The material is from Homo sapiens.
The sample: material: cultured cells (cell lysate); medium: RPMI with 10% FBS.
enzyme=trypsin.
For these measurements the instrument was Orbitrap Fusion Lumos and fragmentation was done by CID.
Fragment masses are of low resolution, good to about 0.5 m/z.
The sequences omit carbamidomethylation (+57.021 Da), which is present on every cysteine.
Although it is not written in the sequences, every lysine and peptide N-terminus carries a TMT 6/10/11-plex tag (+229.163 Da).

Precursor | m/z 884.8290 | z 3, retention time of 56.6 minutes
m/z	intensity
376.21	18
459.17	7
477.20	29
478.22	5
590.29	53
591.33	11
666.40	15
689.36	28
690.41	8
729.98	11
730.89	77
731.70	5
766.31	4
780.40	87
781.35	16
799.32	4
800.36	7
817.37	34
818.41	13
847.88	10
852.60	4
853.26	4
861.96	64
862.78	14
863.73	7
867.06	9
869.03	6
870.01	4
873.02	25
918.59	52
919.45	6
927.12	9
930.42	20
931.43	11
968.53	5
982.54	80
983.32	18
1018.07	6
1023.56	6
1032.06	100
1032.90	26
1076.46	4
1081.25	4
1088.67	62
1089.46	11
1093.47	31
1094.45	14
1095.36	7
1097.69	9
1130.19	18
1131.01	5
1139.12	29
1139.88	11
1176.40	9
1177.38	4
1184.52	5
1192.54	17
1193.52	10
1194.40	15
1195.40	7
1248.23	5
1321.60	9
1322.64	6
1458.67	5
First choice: NDSSFLSTLHEVYLQVLTK
Conf.: almost certain
Next best: none
Modified residues: only the fixed ones
Calculated mass: 2651.4576 Da
Mass error: +2.8 ppm
Share of listed intensity explained: 81%
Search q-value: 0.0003
Measured neutral mass: 2651.465 Da
Interpreted peaks:
1032.06,b16++
780.40,b12++ or b5
982.54,b15++
730.89,b11++
861.96,b13++
1088.67,b17++
590.29,y3
918.59,b14++
817.37,y5
1093.47,y7
1139.12,b18++
477.20,y2
689.36,y4
930.42,y6
1130.19,b18-H2O++
376.21,y1
1192.54,y8
1194.40,b9
666.40,b10++
1094.45,y7 isotope
818.41,y5 isotope
591.33,y3 isotope
931.43,y6 isotope
729.98,y10++
1193.52,y8 isotope
1321.60,y9
1097.69,y17++
1176.40,b9-H2O
690.41,y4 isotope
1195.40,b9 isotope
800.36,y5-NH3
1322.64,y9 isotope
478.22,y2 isotope
1458.67,y10
1177.38,b9-H2O isotope
1081.25,b8
799.32,y5-H2O
1076.46,y7-NH3